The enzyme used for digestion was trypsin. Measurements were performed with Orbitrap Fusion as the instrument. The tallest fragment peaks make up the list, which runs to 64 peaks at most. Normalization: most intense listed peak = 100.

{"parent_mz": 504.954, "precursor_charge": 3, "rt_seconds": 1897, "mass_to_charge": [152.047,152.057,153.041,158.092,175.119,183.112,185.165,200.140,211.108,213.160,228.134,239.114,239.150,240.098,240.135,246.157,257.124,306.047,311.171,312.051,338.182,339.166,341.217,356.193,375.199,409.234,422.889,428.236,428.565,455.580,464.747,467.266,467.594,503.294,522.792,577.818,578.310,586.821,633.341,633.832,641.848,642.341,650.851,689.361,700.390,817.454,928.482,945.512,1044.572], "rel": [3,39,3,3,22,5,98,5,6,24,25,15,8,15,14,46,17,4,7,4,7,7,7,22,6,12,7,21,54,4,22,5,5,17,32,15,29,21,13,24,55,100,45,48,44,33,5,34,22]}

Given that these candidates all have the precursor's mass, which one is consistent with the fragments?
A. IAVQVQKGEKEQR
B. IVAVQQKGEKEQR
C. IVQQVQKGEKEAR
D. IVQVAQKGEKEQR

Final answer: C, IVQQVQKGEKEAR. A count of matched b and y ions gives 3 for A, 5 for B, 15 for C and 7 for D.

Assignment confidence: 0.99
Ion assignments: y1-NH3 (158.092), y1 (175.119), a2 (185.165), int VQ-CO (200.140), b2 (213.160), int VQ (228.134), y2 (246.157), int QQ (257.124), b3 (341.217), int VQQ (356.193), y3 (375.199), y7 2+ (409.234), y8-NH3 2+ (464.747), y4 (503.294), y9 2+ (522.792), y10-H2O 2+ (577.818), y10-NH3 2+ (578.310), y10 2+ (586.821), y11-H2O 2+ (641.848), y11-NH3 2+ (642.341), y11 2+ (650.851), y6 (689.361), y12 2+ (700.390), y7 (817.454), y8-NH3 (928.482), y8 (945.512), y9 (1044.572)